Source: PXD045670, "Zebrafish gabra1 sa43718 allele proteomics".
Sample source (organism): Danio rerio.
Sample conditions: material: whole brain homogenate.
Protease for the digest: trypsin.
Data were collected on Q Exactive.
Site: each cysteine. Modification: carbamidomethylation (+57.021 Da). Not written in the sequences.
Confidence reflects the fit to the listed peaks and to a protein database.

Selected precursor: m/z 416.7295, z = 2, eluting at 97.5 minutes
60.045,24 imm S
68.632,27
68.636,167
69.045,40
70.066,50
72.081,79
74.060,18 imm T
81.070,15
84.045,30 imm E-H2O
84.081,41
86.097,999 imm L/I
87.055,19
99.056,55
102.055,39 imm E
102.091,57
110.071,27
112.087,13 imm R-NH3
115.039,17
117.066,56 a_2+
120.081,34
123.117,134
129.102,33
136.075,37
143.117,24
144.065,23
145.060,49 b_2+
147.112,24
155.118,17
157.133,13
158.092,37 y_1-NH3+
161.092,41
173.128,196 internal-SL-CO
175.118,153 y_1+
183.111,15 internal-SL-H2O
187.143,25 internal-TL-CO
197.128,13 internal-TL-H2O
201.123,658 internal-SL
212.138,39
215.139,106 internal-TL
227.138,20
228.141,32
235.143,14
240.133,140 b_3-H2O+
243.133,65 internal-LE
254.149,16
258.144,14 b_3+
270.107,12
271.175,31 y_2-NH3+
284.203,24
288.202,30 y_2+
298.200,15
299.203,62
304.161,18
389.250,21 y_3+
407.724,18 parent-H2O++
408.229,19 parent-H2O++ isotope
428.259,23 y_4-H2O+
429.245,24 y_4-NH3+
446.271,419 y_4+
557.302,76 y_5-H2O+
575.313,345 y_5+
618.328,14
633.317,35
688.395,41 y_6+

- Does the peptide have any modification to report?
  Negative.

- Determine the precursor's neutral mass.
  It comes to 831.444 Da, via (m/z − 1.00728) × 2.

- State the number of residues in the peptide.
  8 residues long.

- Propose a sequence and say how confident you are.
  1. GSLEGTLR (prob. 99%)

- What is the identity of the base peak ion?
  m/z: 86.097 | Ion: imm L/I | Description: the immonium ion of leucine or isoleucine

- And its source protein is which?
  Keratin, type I cytoskeletal 18 (krt18, Q7ZTS4), residues 322 to 329 (not unique: other genes encoding it, 1).